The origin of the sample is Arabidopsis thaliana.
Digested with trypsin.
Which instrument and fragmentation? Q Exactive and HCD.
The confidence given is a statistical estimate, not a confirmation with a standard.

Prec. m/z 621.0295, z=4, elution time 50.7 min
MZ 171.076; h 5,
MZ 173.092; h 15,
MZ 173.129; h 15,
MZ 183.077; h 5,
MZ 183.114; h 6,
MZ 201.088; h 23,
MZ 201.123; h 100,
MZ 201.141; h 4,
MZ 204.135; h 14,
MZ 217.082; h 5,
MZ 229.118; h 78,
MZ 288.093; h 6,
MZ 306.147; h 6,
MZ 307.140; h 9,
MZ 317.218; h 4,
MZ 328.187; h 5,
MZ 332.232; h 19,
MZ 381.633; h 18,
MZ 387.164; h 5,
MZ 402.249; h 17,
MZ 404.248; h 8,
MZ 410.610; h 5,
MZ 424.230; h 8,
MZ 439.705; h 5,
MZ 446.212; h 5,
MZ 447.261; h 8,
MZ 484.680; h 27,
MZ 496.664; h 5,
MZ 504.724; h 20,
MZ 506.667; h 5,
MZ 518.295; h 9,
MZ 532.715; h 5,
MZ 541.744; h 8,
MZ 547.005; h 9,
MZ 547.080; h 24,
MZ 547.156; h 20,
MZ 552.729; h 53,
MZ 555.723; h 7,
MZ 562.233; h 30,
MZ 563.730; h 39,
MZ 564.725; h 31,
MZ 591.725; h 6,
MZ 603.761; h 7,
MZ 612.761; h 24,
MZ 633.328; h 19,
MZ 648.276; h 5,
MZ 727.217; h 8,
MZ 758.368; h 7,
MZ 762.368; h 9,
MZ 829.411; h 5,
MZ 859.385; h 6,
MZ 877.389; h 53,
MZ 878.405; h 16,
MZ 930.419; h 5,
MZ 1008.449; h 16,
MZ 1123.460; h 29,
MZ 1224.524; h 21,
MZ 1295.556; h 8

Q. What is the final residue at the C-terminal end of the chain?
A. That is lysine (K).

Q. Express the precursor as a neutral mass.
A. It is 2480.089 Da, since (m/z − 1.00728) × 4 gives that value.

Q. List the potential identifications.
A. {"VEVTKDEGQAEATN(+0.98)MDEDADGKK": "99%"}

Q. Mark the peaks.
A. 332.23 y3 | 447.26 y4 | 518.30 y5 | 633.33 y6 | 762.37 y7 | 877.39 y8 | 1008.45 y9 | 504.72 y9²⁺ | 1123.46 y10 | 562.23 y10²⁺ | 1224.52 y11 | 612.76 y11²⁺ | 1295.56 y12 | 648.28 y12²⁺ | 229.12 b2 | 328.19 b3 | 859.39 y8-H2O | 603.76 y11-H2O²⁺ | 201.12 a2 | 173.09 internal AT | 183.08 internal AE-H2O | 201.09 internal AE | 217.08 internal TN(+0.98)

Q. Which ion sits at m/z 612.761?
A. The ion y11²⁺ accounts for m/z 612.761: the last 11 residues (TNMDEDADGKK), charge 2+.